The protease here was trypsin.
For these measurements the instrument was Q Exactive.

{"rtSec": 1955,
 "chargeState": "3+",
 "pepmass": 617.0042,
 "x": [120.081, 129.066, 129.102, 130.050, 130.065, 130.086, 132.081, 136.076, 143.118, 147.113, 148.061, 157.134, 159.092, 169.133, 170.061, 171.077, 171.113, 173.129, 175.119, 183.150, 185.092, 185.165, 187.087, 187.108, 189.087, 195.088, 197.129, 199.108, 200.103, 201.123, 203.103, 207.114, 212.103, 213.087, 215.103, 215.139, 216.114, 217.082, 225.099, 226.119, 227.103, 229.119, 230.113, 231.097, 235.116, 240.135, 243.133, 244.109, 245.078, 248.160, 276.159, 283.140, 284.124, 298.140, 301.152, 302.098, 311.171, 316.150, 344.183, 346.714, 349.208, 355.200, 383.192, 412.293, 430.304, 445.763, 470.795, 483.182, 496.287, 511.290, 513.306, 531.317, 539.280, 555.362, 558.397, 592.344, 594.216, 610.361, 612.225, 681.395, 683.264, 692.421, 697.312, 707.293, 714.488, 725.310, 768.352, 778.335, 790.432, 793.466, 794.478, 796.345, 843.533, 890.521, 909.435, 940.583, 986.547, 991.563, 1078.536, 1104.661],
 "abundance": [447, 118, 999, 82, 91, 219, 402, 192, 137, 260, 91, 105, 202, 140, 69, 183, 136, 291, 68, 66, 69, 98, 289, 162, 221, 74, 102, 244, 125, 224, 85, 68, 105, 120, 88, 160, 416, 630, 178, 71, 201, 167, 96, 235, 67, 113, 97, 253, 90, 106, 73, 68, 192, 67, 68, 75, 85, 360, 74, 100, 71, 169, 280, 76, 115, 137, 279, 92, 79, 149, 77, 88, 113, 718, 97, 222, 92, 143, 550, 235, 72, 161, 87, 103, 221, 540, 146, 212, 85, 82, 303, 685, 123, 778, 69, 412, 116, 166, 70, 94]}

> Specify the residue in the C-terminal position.
K (lysine).

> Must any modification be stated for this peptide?
Negative.

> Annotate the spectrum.
y1	147.113
y4	430.304
y5	558.397
y7	714.488
y8	843.533
y9	940.583
y9^2+	470.795
b2	225.099
b4	483.182
b5	612.225
b6	725.310
b7	796.345
b8	909.435
y1-18	129.102
y1-17	130.086
y4-18	412.293
b5-18	594.216
b6-18	707.293
b7-18	778.335
a6	697.312
a7	768.352
internal PEG	284.124
internal PEGV	383.192
internal PEGVK	511.290

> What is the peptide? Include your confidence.
- HSEEELAIPEGVKVAIK, probability 0.99

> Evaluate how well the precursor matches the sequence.
Error in ppm: -4.6 (calculated m/z 617.0070).

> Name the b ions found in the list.
b2, b4, b5, b6, b7 and b8.

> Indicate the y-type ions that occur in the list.
y1, y4, y5, y7, y8 and y9.